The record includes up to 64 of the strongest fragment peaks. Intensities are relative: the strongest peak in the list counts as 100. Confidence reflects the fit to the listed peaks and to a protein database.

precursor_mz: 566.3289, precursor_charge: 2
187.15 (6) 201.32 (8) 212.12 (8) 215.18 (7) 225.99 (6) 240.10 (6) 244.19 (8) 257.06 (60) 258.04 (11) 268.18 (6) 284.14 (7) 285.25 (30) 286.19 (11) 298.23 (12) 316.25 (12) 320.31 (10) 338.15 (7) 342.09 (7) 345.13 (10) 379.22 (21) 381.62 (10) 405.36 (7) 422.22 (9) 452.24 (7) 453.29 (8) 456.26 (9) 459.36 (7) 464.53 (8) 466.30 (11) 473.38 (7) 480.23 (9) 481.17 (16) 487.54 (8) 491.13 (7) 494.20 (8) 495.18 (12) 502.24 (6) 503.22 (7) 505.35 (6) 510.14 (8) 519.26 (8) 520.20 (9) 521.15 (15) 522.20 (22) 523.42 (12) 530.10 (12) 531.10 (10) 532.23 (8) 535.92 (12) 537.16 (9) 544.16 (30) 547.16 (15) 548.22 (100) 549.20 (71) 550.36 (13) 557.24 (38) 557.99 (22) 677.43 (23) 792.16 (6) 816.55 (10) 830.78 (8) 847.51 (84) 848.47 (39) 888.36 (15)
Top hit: (cam)-NIGLGFKTPK
Match probability: 0.55
Other candidates: another sequence or form (confidence 0.45)
Observed mass: 1130.643 Da
Peak annotations: y2 244.19, a2 257.06, b2-17 268.18, b2 285.25, b3 342.09, y3 345.13, y4-17 456.26, y4 473.38, b5-18 494.20, b5-17 495.18, prec-18^2 557.24, y6 677.43, y8 847.51, y8+i 848.47, b8 888.36

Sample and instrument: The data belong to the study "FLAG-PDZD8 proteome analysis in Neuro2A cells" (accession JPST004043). The biological material was derived from Mus musculus. Recorded for this sample: strain: Neuro2A; material: anti-FLAG immunoprecipitate from whole cell extract; extract: anti-FLAG affinity purification, SDS-PAGE. Enzyme: trypsin. Data acquired on LTQ Orbitrap. MS2 resolution: low (0.5 m/z tolerance).